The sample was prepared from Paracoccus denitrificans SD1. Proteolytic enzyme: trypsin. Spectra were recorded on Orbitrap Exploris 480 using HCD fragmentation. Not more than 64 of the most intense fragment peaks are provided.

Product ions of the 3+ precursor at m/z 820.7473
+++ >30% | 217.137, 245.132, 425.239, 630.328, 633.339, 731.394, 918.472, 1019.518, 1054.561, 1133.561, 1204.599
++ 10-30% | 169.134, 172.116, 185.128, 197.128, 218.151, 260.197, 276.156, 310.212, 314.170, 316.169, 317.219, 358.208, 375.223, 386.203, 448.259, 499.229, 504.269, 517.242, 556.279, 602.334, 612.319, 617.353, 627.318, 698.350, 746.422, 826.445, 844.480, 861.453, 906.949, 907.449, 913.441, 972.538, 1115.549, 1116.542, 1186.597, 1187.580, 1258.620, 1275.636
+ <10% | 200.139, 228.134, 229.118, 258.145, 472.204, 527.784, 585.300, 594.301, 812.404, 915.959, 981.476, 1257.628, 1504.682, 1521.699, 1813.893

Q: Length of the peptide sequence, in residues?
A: It has 25 residues.

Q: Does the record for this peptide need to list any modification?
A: Nope.

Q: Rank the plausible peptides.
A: MIAGSGIPVLDMAANTGDLGQMVAK - secure, 99%

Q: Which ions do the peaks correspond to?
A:
218.151,y2
317.219,y3
448.259,y4
633.339,y6
746.422,y7
861.453,y8
918.472,y9
1019.518,y10
1133.561,y11
1204.599,y12
1275.636,y13
1521.699,y15
915.959,y18 2+
245.132,b2
316.169,b3
517.242,b6
630.328,b7
826.445,b9
1054.561,b11
200.139,y2-H2O
1115.549,y11-H2O
1116.542,y11-NH3
1186.597,y12-H2O
1187.580,y12-NH3
1257.628,y13-H2O
1258.620,y13-NH3
1504.682,y15-NH3
1813.893,y18-NH3
906.949,y18-H2O 2+
907.449,y18-NH3 2+
499.229,b6-H2O
612.319,b7-H2O
217.137,a2
602.334,a7
169.134,internal PV-CO
185.128,internal IA
197.128,internal PV
229.118,internal LD
258.145,internal SGI
310.212,internal IPV
425.239,internal PVLD
556.279,internal PVLDM
627.318,internal PVLDMA